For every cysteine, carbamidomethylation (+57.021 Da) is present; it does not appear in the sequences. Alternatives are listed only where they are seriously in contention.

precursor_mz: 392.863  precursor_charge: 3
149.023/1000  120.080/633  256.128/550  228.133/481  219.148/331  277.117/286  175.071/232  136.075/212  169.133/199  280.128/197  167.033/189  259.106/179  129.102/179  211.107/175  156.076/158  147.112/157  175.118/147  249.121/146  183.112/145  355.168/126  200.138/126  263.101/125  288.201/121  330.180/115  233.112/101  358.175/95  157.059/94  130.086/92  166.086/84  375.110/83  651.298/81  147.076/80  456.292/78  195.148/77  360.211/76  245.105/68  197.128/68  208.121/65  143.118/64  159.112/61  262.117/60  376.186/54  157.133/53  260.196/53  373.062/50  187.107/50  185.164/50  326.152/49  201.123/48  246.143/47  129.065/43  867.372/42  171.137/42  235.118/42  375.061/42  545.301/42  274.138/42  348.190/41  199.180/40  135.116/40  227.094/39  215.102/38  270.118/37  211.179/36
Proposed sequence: LPVDTPHFNH
Confidence in the match: tentative, 45%
Close rivals: none close
Neutral mass: 1175.567 Da
Peak labels: 120.080 F immonium; 156.076 y1; 355.168 y9^3+; 651.298 y5; 326.152 y5^2+; 867.372 y7; 270.118 y2

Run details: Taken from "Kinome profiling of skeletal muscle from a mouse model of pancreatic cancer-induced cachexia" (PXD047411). The sample analysed here came from Mus musculus. Proteolysis was carried out with trypsin. Run on Q Exactive HF, fragmented with HCD.